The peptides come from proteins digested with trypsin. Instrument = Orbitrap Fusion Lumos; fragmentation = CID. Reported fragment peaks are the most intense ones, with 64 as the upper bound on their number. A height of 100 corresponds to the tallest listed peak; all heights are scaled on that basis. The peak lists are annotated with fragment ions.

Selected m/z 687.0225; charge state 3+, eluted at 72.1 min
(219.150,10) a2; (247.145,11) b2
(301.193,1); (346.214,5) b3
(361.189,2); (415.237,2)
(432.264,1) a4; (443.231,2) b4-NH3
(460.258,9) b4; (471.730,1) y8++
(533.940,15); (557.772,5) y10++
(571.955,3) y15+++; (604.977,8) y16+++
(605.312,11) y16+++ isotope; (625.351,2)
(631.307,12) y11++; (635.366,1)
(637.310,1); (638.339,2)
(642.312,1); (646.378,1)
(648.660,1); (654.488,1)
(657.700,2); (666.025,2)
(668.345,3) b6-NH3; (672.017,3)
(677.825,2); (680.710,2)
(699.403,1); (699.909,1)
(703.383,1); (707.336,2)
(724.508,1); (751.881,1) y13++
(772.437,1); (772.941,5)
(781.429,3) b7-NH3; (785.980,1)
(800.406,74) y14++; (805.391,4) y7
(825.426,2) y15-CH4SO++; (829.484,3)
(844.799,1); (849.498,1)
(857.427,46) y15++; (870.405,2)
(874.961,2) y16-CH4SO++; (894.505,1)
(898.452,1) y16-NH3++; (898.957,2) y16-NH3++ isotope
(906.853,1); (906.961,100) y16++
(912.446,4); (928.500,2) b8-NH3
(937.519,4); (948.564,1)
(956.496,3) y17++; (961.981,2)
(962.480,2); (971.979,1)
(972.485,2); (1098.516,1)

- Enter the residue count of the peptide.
  Residue count: 18.

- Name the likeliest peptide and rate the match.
  #1 FVVNPQIFTAHPDTM(+15.99)LGR: firm